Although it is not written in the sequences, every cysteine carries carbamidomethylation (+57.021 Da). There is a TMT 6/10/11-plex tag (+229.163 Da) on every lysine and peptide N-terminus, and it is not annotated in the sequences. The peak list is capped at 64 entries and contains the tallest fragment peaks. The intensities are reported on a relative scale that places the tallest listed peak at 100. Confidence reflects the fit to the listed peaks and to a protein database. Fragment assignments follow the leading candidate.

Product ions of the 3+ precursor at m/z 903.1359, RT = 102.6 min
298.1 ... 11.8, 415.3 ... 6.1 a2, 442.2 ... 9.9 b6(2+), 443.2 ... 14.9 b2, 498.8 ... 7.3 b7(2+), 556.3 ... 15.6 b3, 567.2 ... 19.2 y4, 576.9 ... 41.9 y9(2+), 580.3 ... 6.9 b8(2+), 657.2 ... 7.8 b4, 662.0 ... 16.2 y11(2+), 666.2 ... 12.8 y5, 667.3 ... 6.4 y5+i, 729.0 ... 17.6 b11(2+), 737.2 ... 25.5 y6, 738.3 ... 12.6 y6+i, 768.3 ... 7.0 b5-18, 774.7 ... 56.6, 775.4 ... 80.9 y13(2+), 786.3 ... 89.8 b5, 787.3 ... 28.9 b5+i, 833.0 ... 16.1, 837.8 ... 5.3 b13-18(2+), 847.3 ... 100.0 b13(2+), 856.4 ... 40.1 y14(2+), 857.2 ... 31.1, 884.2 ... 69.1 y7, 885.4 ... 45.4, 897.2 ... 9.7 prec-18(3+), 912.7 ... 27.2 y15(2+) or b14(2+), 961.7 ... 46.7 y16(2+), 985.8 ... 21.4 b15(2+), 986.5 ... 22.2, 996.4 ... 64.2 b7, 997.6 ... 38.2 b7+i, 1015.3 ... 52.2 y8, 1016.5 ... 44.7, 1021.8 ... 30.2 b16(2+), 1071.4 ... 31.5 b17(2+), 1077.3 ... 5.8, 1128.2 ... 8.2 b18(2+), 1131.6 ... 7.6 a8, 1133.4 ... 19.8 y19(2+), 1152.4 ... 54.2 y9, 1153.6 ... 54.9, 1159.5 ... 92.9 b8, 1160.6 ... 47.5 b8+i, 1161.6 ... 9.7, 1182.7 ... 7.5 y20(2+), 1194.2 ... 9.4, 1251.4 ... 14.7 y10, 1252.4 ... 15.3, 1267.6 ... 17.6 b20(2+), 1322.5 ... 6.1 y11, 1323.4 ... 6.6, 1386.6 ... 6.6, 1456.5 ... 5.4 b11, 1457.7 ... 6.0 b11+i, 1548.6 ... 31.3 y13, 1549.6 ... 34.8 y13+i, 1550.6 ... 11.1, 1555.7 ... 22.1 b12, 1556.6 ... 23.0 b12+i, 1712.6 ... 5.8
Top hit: NVITEPIYPEAVHMFAVNMFR
Estimated confidence: 99%
Next best: none found
Share of listed intensity explained: 79%
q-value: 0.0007
Source protein: Serine/threonine-protein phosphatase 2A 56 kDa regulatory subunit gamma isoform (Ppp2r5c, Q60996)
Taxon: Mus musculus
Order not shown by the fragments: P9-E10, M19-F20

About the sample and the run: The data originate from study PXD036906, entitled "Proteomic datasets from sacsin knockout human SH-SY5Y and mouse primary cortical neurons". Source species: Mus musculus. For digestion, trypsin was used. Method used for fragmentation: CID. Fragment m/z values are accurate only to about 0.5.